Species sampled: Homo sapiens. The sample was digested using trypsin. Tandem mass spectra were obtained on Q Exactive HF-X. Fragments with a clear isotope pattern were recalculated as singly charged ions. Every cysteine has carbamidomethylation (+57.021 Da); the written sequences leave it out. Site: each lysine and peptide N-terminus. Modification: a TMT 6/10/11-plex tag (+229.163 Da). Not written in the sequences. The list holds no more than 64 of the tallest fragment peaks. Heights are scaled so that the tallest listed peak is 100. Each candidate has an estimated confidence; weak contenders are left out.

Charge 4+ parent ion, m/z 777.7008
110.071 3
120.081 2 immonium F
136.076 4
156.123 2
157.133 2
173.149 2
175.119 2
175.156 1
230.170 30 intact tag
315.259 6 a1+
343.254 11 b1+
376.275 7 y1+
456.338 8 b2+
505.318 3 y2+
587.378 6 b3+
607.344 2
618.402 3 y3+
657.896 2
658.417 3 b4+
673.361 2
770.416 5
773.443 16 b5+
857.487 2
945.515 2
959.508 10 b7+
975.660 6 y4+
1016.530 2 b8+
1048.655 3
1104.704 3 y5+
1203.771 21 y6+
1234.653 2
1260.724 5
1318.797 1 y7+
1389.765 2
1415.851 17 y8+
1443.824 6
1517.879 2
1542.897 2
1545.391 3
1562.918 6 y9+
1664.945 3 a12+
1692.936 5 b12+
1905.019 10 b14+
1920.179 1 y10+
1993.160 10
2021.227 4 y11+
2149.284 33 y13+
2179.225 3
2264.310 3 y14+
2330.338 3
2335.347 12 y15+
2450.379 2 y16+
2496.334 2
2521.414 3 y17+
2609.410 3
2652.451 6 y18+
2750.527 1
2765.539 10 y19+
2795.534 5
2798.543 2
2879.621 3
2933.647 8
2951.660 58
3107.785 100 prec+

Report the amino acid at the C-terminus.
Lysine, symbol K.

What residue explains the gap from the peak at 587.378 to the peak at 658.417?
The residue mass of alanine (A) is 71.037, which matches the gap of 71.039.

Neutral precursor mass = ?
3106.774 Da, the result of (m/z minus 1.00728) times 4.

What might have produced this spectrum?
#1 ILMADADGATKFPDVEKLEK 99%

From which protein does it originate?
Dolichyl-phosphate beta-glucosyltransferase (ALG5, Q9Y673), residues 159 to 178.

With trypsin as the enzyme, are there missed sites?
Count: 2. Location: after K11 and K17.